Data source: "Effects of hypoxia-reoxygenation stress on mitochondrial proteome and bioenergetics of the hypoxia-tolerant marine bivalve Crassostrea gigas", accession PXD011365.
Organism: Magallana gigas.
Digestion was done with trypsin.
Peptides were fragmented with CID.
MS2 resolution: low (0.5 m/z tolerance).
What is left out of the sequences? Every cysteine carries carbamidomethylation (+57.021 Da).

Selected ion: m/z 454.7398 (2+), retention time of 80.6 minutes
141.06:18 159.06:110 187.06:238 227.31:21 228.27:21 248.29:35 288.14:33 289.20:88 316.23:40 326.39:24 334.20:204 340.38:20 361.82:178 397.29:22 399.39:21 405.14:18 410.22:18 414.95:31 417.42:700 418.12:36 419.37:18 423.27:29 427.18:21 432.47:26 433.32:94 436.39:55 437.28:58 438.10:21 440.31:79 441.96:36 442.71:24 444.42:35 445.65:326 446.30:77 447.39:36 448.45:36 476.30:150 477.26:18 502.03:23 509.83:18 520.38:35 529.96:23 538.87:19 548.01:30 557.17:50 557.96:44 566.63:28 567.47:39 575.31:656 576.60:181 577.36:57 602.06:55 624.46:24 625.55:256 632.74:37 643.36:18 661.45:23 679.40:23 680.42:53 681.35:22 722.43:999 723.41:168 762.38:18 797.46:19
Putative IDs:
* DAFVDLTK: 0.99
Theoretical neutral mass: 907.4651 Da | Error: -0.1 ppm | Intensity explained: 56% | Cleavages seen: 6 of 7 | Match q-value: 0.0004 | Observed mass: 907.465 Da | Stretches of unproven order: D5-L6
Peak identities:
722.43  y6
575.31  y5
445.65  precursor-H2O²⁺
187.06  b2
334.20  b3
361.82  y6²⁺
723.41  y6 iso1
476.30  y4
159.06  a2
433.32  b4
316.23  b3-H2O
248.29  y2
661.45  b6
397.29  y7²⁺
477.26  y4 iso1
762.38  b7
643.36  b6-H2O